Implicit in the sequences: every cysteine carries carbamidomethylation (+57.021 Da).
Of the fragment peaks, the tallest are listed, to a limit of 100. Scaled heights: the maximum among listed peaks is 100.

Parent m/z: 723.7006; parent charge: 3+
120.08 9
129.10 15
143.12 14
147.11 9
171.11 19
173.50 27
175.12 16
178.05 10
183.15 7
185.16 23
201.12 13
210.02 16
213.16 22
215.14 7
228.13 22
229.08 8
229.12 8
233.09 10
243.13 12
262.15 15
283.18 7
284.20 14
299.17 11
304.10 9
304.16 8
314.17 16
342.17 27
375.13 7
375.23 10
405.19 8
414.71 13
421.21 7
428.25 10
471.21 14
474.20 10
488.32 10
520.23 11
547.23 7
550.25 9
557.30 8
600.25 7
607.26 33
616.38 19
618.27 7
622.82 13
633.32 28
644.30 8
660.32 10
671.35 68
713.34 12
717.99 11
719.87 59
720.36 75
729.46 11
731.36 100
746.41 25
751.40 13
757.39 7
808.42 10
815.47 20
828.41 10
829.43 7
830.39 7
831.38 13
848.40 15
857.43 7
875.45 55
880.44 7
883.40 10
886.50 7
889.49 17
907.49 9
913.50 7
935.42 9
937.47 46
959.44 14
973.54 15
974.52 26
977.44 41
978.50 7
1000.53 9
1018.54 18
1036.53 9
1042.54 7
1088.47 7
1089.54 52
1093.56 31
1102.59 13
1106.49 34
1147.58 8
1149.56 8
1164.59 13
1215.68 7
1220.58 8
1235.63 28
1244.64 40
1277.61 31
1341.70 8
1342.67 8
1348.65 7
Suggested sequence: SSEKDLAPPPEECLQLISR
Match confidence: near certain
PTMs: only the fixed ones; Elemental formula: C92H153N25O33S; Theoretical neutral mass: 2168.0783 Da; Mass error: +0.8 ppm; Intensity explained: 29%; Species: Mus musculus; Precursor neutral mass: 2168.080 Da
Peaks accounted for:
175.12	y1
262.15	y2
375.23	y3
488.32	y4
616.38	y5
729.46	y6
889.49	y7
1018.54	y8
1147.58	y9
1244.64	y10
622.82	y10 2+
1341.70	y11
671.35	y11 2+
719.87	y12 2+
547.23	b5
660.32	b6
731.36	b7
828.41	b8
414.71	b8 2+
1000.53	y8-H2O
713.34	b7-H2O
421.21	int(PPPE)
428.25	int(KDLA)
550.25	int(PPPEE)
Further peaks fit a co-eluting peptide: TMLESAGGLIQTAR, 2+, precursor 724.38. Ions: b2 233.09, y8 815.47, y9 886.50, y10 973.54, y11 1102.59

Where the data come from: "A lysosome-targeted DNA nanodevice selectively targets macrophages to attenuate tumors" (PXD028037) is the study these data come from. The analysed material came from Mus musculus. The proteins underwent trypsin digestion. Fragmentation: HCD; instrument: Orbitrap Fusion Lumos.